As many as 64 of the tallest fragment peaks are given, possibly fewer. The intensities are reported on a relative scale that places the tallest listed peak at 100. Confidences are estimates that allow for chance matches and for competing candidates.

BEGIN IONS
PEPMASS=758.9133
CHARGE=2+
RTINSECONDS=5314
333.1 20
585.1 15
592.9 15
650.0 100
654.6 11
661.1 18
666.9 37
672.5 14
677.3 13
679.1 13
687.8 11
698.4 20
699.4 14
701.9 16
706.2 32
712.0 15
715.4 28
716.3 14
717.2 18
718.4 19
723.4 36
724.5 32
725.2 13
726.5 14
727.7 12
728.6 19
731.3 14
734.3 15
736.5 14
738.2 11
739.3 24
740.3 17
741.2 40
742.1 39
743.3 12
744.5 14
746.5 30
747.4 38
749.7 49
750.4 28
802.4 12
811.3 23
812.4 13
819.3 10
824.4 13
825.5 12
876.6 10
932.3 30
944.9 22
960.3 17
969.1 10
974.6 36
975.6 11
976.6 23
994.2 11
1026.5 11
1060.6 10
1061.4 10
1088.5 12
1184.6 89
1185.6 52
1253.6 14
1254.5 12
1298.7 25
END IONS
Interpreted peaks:
585.1: y4
698.4: y5 +I
811.3: y6 +I
974.6: y7 +Y
1184.6: y9 +PI
592.9: y9^2
1298.7: y10 +N
650.0: y10^2
723.4: y11^2 +F
333.1: b3 +AFN
706.2: b6 +PIY
819.3: b7 +I
932.3: b8 +I
1060.6: b9 +Q
802.4: b7-NH3
749.7: p-H2O^2
812.4: y6 isotope
975.6: y7 isotope
1185.6: y9 isotope
Likeliest peptide: AFNPIYIIQYFK
Chance of being right: 99%
Competing matches: none
Formula: C77H109N15O17
Mass error: -0.4 ppm
Share of listed intensity explained: 43%
Backbone bonds with an ion: 8 of 11
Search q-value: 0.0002
Neutral mass: 1515.812 Da
Stretches of unproven order: P4-I5, Y10-K12

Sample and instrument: The enzyme used for digestion was trypsin. Precursors were fragmented using CID. Fragment m/z values are accurate only to about 0.5.